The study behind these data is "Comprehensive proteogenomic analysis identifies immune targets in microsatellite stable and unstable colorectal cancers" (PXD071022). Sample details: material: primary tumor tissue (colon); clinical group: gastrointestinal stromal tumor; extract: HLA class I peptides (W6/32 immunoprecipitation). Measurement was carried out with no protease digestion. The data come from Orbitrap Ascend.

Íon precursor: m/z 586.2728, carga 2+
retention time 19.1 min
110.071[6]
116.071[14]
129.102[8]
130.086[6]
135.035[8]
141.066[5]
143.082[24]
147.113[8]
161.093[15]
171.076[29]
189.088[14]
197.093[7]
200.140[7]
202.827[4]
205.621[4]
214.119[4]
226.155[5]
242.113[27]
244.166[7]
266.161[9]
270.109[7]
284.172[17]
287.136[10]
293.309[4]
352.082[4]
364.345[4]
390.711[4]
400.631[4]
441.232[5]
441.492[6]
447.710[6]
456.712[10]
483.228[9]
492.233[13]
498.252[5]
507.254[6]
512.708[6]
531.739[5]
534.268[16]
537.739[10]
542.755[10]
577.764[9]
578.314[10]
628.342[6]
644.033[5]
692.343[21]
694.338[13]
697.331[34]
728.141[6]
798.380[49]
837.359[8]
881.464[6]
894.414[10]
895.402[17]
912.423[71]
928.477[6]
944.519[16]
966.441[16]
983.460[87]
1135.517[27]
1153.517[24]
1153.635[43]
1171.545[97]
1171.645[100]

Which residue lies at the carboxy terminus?
The residue is lysine (K).

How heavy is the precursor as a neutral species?
1170.531 Da, where the mass equals 2 times (m/z − 1.00728).

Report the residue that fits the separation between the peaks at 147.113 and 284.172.
The peaks are 137.059 apart, matching histidine (H) with residue mass 137.059.

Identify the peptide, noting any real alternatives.
STANTYSYHK
Confidence in the match: 0.99
Lower-ranked matches: n/a

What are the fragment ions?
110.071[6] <H immonium>
116.071[14] <none>
129.102[8] <y1-H2O>
130.086[6] <y1-NH3>
135.035[8] <none>
141.066[5] <none>
143.082[24] <none>
147.113[8] <y1>
161.093[15] <a2>
171.076[29] <b2-H2O>
189.088[14] <b2>
197.093[7] <none>
200.140[7] <none>
202.827[4] <none>
205.621[4] <none>
214.119[4] <none>
226.155[5] <none>
242.113[27] <b3-H2O>
244.166[7] <none>
266.161[9] <y2-H2O>
270.109[7] <none>
284.172[17] <y2>
287.136[10] <int. TAN>
293.309[4] <none>
352.082[4] <none>
364.345[4] <none>
390.711[4] <none>
400.631[4] <none>
441.232[5] <none>
441.492[6] <none>
447.710[6] <y7-H2O(2+)>
456.712[10] <y7(2+)>
483.228[9] <y8-H2O(2+)>
492.233[13] <y8(2+)>
498.252[5] <none>
507.254[6] <none>
512.708[6] <none>
531.739[5] <none>
534.268[16] <y4>
537.739[10] <none>
542.755[10] <y9(2+)>
577.764[9] <prec-NH3(2+)>
578.314[10] <none>
628.342[6] <none>
644.033[5] <none>
692.343[21] <none>
694.338[13] <none>
697.331[34] <y5>
728.141[6] <none>
798.380[49] <y6>
837.359[8] <none>
881.464[6] <none>
894.414[10] <y7-H2O>
895.402[17] <y7-NH3>
912.423[71] <y7>
928.477[6] <none>
944.519[16] <none>
966.441[16] <y8-NH3>
983.460[87] <y8>
1135.517[27] <none>
1153.517[24] <none>
1153.635[43] <none>
1171.545[97] <prec>
1171.645[100] <none>

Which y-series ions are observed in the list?
y1, y2, y4, y5, y6, y7, y8 and y9.

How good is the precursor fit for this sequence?
Error +0.4 ppm vs. calculated m/z 586.2726.

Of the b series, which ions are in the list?
b2.

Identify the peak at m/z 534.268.
The peak at m/z 534.268 is the ion y4, which here means the last 4 residues (SYHK), charge 1+.